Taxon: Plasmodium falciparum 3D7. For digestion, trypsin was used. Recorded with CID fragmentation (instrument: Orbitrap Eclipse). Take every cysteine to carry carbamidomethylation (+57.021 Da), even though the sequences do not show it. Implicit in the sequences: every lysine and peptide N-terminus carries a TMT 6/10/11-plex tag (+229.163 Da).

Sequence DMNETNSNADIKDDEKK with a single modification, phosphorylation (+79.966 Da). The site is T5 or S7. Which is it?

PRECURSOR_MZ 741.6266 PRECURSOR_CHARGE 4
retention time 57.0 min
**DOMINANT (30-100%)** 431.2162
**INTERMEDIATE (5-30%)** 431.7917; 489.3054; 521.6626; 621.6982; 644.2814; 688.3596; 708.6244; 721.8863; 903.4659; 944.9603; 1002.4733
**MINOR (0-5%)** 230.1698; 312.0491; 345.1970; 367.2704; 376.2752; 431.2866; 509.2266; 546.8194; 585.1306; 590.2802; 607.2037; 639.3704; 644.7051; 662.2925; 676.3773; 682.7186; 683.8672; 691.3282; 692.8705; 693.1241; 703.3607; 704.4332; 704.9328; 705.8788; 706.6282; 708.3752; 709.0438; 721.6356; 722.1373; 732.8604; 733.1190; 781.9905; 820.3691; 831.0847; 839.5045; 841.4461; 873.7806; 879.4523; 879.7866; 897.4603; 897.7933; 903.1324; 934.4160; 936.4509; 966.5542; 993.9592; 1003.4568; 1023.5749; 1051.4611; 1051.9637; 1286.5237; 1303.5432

The modification sits at S7, so the peptide is DMNETNS[Phospho]NADIKDDEKK. What is seen for b5 at 820.3691 and b6 at 934.4160 fits S7 and does not fit T5.

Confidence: 98%
Peaks accounted for: 521.66 y7+++ | 431.79 y3++ | 489.31 y4++ | 1002.47 b14-H3PO4++ | 944.96 b13-H3PO4++ | 621.70 y10+++ | 1303.54 b10-H3PO4 | 590.28 b3 | 1051.96 b14++ iso1 | 367.27 y2++ | 345.20 b1 | 781.99 y7++ | 1051.46 b14++ | 934.42 b6 | 230.17 whole tag | 966.55 y11-H3PO4++ | 839.50 y8++ | 820.37 b5 | 376.28 y1 | 1023.57 y12-H3PO4++ | 546.82 y5++